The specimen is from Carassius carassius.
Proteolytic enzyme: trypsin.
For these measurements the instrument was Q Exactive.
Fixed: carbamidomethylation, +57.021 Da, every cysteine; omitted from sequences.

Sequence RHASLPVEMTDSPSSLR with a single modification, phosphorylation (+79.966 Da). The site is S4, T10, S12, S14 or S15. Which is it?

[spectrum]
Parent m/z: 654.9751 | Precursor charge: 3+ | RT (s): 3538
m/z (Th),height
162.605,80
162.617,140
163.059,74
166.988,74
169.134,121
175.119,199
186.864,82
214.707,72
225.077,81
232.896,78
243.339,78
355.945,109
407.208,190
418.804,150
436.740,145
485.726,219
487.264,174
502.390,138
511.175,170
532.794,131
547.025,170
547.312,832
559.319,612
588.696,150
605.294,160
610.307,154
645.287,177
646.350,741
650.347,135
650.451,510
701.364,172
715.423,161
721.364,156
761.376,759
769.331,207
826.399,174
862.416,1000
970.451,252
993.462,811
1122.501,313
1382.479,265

The modification resides on S4; written in full, RHAS(ph)LPVEMTDSPSSLR. The modification must be on S4, not on T10, to fit y(8) at 862.416, y(9) at 993.462 and y(10) at 1122.501. S4 fits y(7) at 761.376, y(8) at 862.416 and y(9) at 993.462; the alternative, S12, fails to. The evidence from y(7) at 761.376, y(8) at 862.416 and y(9) at 993.462 fits S4 and not S14.

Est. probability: 99%
Peak assignments: 862.416 (y(8)), 547.312 (b(5)-H3PO4), 993.462 (y(9)), 761.376 (y(7)), 646.350 (y(6)), 559.319 (y(5)), 1122.501 (y(10)), 970.451 (b(8)), 485.726 (b(8)++), 175.119 (y(1)), 645.287 (b(5)), 610.307 (b(11)-H3PO4++), 436.740 (b(8)-H3PO4++)